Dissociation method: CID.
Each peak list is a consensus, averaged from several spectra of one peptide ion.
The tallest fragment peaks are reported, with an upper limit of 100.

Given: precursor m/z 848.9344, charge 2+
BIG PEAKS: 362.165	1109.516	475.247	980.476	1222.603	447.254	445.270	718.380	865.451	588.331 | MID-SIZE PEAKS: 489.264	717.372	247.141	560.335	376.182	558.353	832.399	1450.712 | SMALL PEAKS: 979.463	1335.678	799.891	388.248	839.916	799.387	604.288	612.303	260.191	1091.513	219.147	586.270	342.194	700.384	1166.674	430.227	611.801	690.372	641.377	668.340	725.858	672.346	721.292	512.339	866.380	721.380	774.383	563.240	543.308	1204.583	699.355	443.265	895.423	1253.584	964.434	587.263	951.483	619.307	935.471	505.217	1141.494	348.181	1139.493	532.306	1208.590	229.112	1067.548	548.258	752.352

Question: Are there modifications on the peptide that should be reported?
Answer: Yes, carbamidomethylation on C9.

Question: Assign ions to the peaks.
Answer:
219.147,a2
229.112,int(DI)
247.141,b2
260.191,y2
342.194,int(DII)
362.165,b3
376.182,int(FDI)
388.248,y3
445.270,y4
447.254,a4
475.247,b4
489.264,int(FDII)
505.217,int(IEDF)
558.353,y5
560.335,a5
588.331,b5
611.801,y10++
612.303,y10++ isotope
668.340,y11++
699.355,b6-H2O
717.372,b6
718.380,y6
725.858,y12++
799.387,y13++
799.891,y13++ isotope
832.399,b7
839.916,parent-H2O++
865.451,y7
979.463,b8
980.476,y8
1091.513,y9-H2O
1109.516,y9
1139.493,b9
1204.583,y10-H2O
1222.603,y10
1335.678,y11
1450.712,y12

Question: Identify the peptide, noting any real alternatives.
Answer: VFDIIEDFC(cam)IGQLK, probability 99%

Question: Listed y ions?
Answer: y2, y3, y4, y5, y6, y7, y8, y9, y10, y11, y12 and y13.

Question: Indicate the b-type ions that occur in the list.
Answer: b2, b3, b4, b5, b6, b7, b8 and b9.